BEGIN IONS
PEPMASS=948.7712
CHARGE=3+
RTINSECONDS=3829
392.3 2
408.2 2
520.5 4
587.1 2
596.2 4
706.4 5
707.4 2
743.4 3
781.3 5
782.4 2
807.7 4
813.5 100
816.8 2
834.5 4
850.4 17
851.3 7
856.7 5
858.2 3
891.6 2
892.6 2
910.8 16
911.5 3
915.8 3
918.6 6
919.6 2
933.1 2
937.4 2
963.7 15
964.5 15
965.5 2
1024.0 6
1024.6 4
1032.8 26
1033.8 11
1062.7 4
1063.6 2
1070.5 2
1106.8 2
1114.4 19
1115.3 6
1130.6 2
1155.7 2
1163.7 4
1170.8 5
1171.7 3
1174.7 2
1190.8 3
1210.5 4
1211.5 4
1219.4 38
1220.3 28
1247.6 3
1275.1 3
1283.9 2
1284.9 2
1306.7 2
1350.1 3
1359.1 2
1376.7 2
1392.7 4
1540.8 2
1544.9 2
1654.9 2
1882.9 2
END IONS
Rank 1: DYEPLYHPDYVFDQVEQADKTGSK
Certainty: 99%
Modifications: none | Precursor error: -0.3 ppm | Intensity explained: 66% | Bonds covered: 17 of 23 | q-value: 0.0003 | Order taken from the database: Y10-V11, F12-D13, A18-D19, T21-K24
Interpreted peaks: y4 = 392.3; b3 = 408.2; y5 = 520.5; y11(2+) = 596.2; y7 = 706.4; y7 M+1 = 707.4; b6 = 781.3; b6 M+1 = 782.4; y21(3+) = 813.5; y8 = 834.5; y22-H2O(3+) = 850.4; y15(2+) = 858.2; y23(3+) = 910.8; y16(2+) = 915.8; b7 = 918.6; b7 M+1 = 919.6; y9 = 963.7; y18(2+) = 1032.8; y10 = 1062.7; y10 M+1 = 1063.6; y19(2+) = 1114.4; b9 = 1130.6; y20(2+) = 1170.8; y11 = 1190.8; y21(2+) = 1219.4; y22(2+) = 1283.9; b11 = 1392.7; b13 = 1654.9

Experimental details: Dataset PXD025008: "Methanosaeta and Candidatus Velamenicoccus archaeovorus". Recorded for this sample: run type: fraction series; organism: Methanosaeta and Candidatus Velamenicoccus archaeovorus (enrichment culture); material: cells; medium: methanogenic medium with limonene as carbon source; fraction: gel slice 10. Proteins were proteolysed with trypsin. Acquired on LTQ Orbitrap Velos with CID. Fragments were measured at unit resolution, so match them within 0.5 m/z.